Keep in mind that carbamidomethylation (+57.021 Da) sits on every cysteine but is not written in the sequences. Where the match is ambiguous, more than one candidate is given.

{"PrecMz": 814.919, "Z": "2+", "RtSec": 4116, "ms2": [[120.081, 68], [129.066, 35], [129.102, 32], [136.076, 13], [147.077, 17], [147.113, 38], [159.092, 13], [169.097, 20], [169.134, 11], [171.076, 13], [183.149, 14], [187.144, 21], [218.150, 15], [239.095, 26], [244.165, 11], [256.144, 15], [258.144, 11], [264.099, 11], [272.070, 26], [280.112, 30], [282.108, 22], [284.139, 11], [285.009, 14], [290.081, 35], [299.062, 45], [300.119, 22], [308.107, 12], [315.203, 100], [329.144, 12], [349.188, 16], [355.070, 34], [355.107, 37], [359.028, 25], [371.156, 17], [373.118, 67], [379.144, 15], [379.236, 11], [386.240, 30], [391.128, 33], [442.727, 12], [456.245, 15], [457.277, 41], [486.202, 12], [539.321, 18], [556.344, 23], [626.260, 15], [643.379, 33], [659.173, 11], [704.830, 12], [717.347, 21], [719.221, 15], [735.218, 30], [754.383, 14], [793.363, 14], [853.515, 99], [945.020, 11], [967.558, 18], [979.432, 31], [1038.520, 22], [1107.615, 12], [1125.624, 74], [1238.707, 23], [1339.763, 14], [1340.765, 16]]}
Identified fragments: 315.203 = y3, 853.515 = y9, 1125.624 = y12, 373.118 = b3-18, 457.277 = y5, 147.113 = y1, 290.081 = b2, 643.379 = y7, 391.128 = b3, 129.102 = y1-18, 386.240 = y4, 272.070 = b2-18, 1238.707 = y13, 556.344 = y6, 169.097 = internal AP, 539.321 = y6-17, 967.558 = y10, 1340.765 = y14 13C, 218.150 = y2, 1339.763 = y14, 486.202 = b4-18, 1107.615 = y12-18, 258.144 = internal SVA
Candidates:
#1 ECTLGTNPISVAAPAK [0.99]
PTMs: only the fixed ones
Chemical formula: C69H117N19O24S
Calculated mass: 1627.8240 Da
Explained intensity: 49%
Backbone bonds with an ion: 12 of 15
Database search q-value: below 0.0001
Measured neutral mass: 1627.823 Da

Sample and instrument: Taxon: Dicentrarchus labrax. Recorded for this sample: material: liver; time: 85 days of feeding. Cleavage enzyme: trypsin. Instrument used: Q Exactive.